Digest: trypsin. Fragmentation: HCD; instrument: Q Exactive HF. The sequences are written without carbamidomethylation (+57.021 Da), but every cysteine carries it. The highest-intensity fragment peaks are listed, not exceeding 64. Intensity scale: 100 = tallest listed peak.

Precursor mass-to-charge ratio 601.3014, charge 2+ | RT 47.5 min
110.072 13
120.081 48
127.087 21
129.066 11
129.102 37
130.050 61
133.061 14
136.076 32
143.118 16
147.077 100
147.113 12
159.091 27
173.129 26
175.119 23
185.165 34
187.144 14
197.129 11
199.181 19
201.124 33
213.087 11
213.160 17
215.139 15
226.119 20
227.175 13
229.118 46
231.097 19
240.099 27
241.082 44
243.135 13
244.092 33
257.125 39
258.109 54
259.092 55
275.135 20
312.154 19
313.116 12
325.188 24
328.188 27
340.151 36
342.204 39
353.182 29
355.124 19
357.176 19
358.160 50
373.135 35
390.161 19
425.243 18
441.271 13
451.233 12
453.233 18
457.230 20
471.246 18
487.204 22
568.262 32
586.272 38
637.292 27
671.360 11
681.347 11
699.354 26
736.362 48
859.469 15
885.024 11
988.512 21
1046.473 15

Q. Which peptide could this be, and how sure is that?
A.
* EEVIDLLDQQ (confidence 99%)

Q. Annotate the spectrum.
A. 147.077: y1, 275.135: y2, 390.161: y3, 259.092: b2, 358.160: b3, 471.246: b4, 586.272: b5, 699.354: b6, 129.066: y1-H2O, 130.050: y1-NH3, 257.125: y2-H2O, 258.109: y2-NH3, 373.135: y3-NH3, 241.082: b2-H2O, 340.151: b3-H2O, 453.233: b4-H2O, 568.262: b5-H2O, 681.347: b6-H2O, 231.097: a2, 671.360: a6, 328.188: VID internal, 342.204: EVI internal, 357.176: LDQ internal, 441.271: VIDL internal, 457.230: EVID internal

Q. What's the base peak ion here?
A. The identity of the m/z 147.077 peak is y1: the last residue (Q), charge 1+.

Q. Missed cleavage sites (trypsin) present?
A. Missed cleavages: none.